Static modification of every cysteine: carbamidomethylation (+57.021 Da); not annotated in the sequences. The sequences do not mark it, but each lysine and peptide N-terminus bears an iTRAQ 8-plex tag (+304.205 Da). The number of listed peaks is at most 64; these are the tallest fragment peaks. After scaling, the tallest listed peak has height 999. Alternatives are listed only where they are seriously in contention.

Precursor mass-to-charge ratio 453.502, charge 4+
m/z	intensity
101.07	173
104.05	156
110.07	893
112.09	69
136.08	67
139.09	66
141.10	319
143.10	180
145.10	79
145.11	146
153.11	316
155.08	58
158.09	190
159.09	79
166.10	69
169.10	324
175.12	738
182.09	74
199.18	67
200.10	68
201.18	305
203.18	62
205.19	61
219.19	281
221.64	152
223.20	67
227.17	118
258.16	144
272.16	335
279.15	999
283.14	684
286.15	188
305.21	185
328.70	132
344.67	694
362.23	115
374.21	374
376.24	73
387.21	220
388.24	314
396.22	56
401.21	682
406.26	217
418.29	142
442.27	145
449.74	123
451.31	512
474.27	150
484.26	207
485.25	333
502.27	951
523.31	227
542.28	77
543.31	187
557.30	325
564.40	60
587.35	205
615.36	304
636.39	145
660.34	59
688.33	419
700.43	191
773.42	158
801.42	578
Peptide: HDMLPANLLQAQR
Reliability: high
Not ruled out: none in contention
Elemental formula: C71[13C]7H131N24[15N]O22S | Matched intensity: 67% | Backbone bonds with an ion: 11 of 12 | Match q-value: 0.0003 | Protein: 6-phosphogluconate dehydrogenase, decarboxylating (6GPD, A0A140ZY65) | Protein positions: 241-253 | Measured neutral mass: 1809.979 Da | Order taken from the database: A11-Q12
Matched peaks: 175.12 y1 | 374.21 y3 | 502.27 y4 | 615.36 y5 | 442.27 b1 | 221.64 b1(2+) | 557.30 b2 | 279.15 b2(2+) | 688.33 b3 | 344.67 b3(2+) | 801.42 b4 | 401.21 b4(2+) | 449.74 b5(2+) | 485.25 b6(2+) | 542.28 b7(2+) | 158.09 y1-NH3 | 286.15 y2-NH3 | 484.26 y4-H2O | 660.34 a3 | 773.42 a4 | 141.10 int. PA-CO | 169.10 int. PA | 199.18 int. LL-CO | 200.10 int. QA | 227.17 int. LL | 283.14 int. PAN | 396.22 int. LPAN | 101.07 imm Q | 104.05 imm M | 110.07 imm H | 112.09 imm R-NH3 | 305.21 cleaved tag

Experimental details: The proteins had been digested by trypsin. Data acquired on Q Exactive.